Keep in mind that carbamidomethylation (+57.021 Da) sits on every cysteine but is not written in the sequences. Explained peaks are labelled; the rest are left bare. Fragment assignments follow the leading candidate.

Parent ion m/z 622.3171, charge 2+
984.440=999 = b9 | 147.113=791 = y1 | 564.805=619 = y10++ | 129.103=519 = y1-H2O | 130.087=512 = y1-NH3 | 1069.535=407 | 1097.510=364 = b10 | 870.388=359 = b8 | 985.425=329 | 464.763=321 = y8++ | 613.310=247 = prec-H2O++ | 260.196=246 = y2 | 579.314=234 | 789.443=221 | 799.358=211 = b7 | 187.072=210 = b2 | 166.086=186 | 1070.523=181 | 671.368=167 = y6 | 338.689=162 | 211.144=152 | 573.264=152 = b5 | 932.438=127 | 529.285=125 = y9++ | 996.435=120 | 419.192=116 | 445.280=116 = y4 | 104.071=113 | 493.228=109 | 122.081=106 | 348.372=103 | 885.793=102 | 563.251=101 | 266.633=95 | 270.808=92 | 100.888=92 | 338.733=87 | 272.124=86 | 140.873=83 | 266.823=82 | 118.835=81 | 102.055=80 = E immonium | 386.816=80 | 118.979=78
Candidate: DAETRPEANIK (0.99)
Theoretical neutral mass: 1242.6204 Da
Mass error: -0.6 ppm
Intensity explained: 62%
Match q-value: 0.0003
From protein: Uncharacterized protein (Mp_1g01930, A0AAF6AKJ1)
Protein positions: 20-30
Protein's organism: Marchantia polymorpha
Precursor neutral mass: 1242.620 Da
Order taken from the database: T4-R5, P6-E7

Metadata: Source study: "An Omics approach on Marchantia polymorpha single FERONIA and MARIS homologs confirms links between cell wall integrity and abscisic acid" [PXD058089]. The origin of the sample is Marchantia polymorpha. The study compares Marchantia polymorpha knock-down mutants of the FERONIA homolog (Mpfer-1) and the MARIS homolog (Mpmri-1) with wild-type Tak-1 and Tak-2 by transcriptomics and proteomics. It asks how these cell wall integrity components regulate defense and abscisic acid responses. Experimental condition: run type: fraction series; material: thallus with rhizoids; pooled conditions: Tak-1, Tak-2, Mpfer-1, Mpmri-1; extract: strong cation exchange fractionation; fraction: SCX fraction 6. The proteins were cleaved with trypsin. Note that the data were acquired on Q Exactive Plus with HCD fragmentation.